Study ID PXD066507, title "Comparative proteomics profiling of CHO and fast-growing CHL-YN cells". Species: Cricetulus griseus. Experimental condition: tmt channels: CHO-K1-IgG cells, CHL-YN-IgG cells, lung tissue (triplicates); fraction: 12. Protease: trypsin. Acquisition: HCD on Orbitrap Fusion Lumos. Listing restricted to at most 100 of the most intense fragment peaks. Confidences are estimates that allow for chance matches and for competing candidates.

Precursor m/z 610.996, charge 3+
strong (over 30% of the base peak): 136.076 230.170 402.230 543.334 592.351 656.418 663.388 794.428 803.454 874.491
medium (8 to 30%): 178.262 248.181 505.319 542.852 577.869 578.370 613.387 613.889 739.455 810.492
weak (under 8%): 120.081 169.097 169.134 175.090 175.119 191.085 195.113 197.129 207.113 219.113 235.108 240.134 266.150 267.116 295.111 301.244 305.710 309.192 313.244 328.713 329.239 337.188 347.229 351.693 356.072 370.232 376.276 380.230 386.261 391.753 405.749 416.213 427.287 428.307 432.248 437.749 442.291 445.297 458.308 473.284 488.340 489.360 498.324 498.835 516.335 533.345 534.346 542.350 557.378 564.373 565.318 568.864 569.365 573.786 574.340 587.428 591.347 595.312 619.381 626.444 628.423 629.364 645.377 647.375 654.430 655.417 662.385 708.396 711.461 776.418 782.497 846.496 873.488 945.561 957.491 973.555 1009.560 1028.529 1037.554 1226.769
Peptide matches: {"[+229.1629]-VVDLM[+15.9949]AYMASK[+229.1629]E": 0.99}
Modified residues: a TMT 6/10/11-plex tag on the N-terminus, oxidation on M5 and a TMT 6/10/11-plex tag on K11
Elemental formula: C75[13C]8H137N15[15N]2O24S2
Calculated monoisotopic mass: 1829.9673 Da
Matched intensity: 67%
Bond coverage: 10 of 11
Neutral mass: 1829.966 Da
Residues whose order the peaks leave open: K11-E12
Matched peaks:
505.319: y2
592.351: y3
663.388: y4
794.428: y5
957.491: y6
1028.529: y7
329.239: b1
428.307: b2
543.334: b3
656.418: b4
803.454: b5
874.491: b6
1037.554: b7
574.340: y3-H2O
645.377: y4-H2O
776.418: y5-H2O
739.455: b5-CH4SO
810.492: b6-CH4SO
973.555: b7-CH4SO
301.244: a1
628.423: a4
846.496: a6
1009.560: a7
207.113: int(AY-CO)
235.108: int(AY)
267.116: int(YM-CO)
295.111: int(YM)
427.287: int(SK[+229.1629]-H2O)
445.297: int(SK[+229.1629])
498.324: int(ASK[+229.1629]-H2O)
516.335: int(ASK[+229.1629])
647.375: int(MASK[+229.1629])
136.076: imm(Y)
230.170: tag ion